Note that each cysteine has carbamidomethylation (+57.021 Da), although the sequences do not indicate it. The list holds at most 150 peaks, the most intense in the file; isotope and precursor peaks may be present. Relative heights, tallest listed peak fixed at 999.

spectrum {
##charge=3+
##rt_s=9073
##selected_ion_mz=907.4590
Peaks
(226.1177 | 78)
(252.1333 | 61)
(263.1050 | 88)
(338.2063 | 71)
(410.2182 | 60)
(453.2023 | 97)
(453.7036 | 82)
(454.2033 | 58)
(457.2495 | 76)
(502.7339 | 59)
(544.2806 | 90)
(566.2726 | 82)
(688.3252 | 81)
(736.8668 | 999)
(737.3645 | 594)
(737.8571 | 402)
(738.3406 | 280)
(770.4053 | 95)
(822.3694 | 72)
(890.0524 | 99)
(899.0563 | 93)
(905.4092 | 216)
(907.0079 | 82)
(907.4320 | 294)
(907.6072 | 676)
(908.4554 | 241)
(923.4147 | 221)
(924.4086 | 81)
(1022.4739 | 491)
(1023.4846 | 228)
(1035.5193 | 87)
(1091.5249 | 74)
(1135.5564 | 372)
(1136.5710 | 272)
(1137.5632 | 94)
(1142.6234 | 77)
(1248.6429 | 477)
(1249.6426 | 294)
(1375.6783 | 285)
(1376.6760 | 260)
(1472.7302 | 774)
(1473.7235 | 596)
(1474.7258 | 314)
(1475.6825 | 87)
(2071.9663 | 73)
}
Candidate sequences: {"PPPGEESQTVILPPGWQSYLSPQGR": 0.90}
Modifications: none
Calculated monoisotopic mass: 2719.3606 Da
Precursor error: -2.0 ppm
Intensity explained: 65%
Termini: one end was not made by the enzyme
Order taken from the database: P1-Q8, P14-W16, Q17-L20, P22-R25
Ions assigned: y13^2 at 736.8668, y13 at 1472.7302, y13 iso1 at 1473.7235, y13^2 iso1 at 737.3645, b10 at 1022.4739, b12 at 1248.6429, b11 at 1135.5564, y13 iso2 at 1474.7258, b12 iso1 at 1249.6426, y12 at 1375.6783, y12 iso1 at 1376.6760, b10 iso1 at 1023.4846, b9 at 923.4147, b9-H2O at 905.4092, y5 at 544.2806, y9 at 1035.5193, PPGWQ internal at 566.2726, PQ internal at 226.1177, y4 at 457.2495, b8 at 822.3694, PPG internal at 252.1333

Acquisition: The study's record names Macaca mulatta and Rattus norvegicus. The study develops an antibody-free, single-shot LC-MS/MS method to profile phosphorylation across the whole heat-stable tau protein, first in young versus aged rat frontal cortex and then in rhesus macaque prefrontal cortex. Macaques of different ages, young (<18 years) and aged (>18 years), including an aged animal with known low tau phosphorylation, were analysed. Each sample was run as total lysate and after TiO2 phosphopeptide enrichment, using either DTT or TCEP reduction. Recorded for this sample: material: dorsolateral prefrontal cortex; time: 15.5 years of age; age group: young; extract: heat-stable fraction, total lysate (unenriched). The protein sample was treated with trypsin for digestion. Run on Q Exactive.